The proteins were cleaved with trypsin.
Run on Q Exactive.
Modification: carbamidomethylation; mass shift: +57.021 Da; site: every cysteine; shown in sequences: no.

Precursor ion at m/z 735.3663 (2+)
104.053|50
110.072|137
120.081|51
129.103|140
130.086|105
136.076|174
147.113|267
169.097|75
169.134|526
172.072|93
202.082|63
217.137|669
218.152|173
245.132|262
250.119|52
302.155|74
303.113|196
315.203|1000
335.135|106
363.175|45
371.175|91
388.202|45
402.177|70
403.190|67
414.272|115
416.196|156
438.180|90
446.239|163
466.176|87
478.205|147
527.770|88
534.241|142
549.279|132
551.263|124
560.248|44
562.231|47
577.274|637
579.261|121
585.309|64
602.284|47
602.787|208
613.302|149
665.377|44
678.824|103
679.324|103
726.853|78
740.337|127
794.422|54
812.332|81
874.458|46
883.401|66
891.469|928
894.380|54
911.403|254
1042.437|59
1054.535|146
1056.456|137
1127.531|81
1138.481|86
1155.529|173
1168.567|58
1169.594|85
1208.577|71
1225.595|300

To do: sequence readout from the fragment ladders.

In neutral form, the 2+ precursor at m/z 735.3663 has a mass of 1468.718 Da.

y-ion series, C-terminus onward, starting at 19.018 (water plus a proton):
y1 147.113: +128.095 = K
y2 218.152: +71.039 = A
y3 315.203: +97.051 = P
y4 414.272: +99.069 = V
y6 665.377: +251.105 = a gap consistent with H + N
y7 794.422: +129.045 = E
y8 891.469: +97.047 = P
y9 1054.535: +163.066 = Y
y10 1168.567: +114.032 = N
y11 1225.595: +57.028 = G
Beyond the last y ion, up to the whole peptide (MH+): 244.13 = a gap consistent with F + P, or L/I + M

Stepping through the b ions from the N-terminus, beginning from a proton (1.007):
b2 245.132: +244.125 = a gap consistent with F + P, or L/I + M
b3 302.155: +57.023 = G
b4 416.196: +114.041 = N
b5 579.261: +163.065 = Y
b ion 1056.456: +477.195 = residues not identified by this step
b ion 1155.529: +99.073 = V
MH+ minus water minus the last b ion: 296.19 = residues not identified by this step

The steps fix [244.125 Da]GNYPE[251.105 Da]VPAK, where a mass stands for residues that they leave open.

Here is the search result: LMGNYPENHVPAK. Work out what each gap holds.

- LM: calculated 244.125, observed 244.125
- NH: calculated 251.102, observed 251.105
The whole peptide comes to 1468.713 Da, against 1468.718 measured.

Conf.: secure, 99%
Ion assignments: 147.113 is y1, 218.152 is y2, 315.203 is y3, 414.272 is y4, 665.377 is y6, 794.422 is y7, 891.469 is y8, 446.239 is y8^2+, 1054.535 is y9, 527.770 is y9^2+, 1168.567 is y10, 1225.595 is y11, 613.302 is y11^2+, 678.824 is y12^2+, 245.132 is b2, 302.155 is b3, 416.196 is b4, 579.261 is b5, 1056.456 is b9, 1155.529 is b10, 129.103 is y1-H2O, 130.086 is y1-NH3, 1208.577 is y11-NH3, 562.231 is b5-NH3, 217.137 is a2, 388.202 is a4, 551.263 is a5, 1127.531 is a10, 726.853 is parent-NH3^2+, 169.097 is int(PA), 172.072 is int(GN), 303.113 is int(MGN), 335.135 is int(GNY), 466.176 is int(MGNY), 478.205 is int(PENH), 577.274 is int(PENHV), 104.053 is immonium M, 110.072 is immonium H, 136.076 is immonium Y, 679.324 is y12^2+ isotope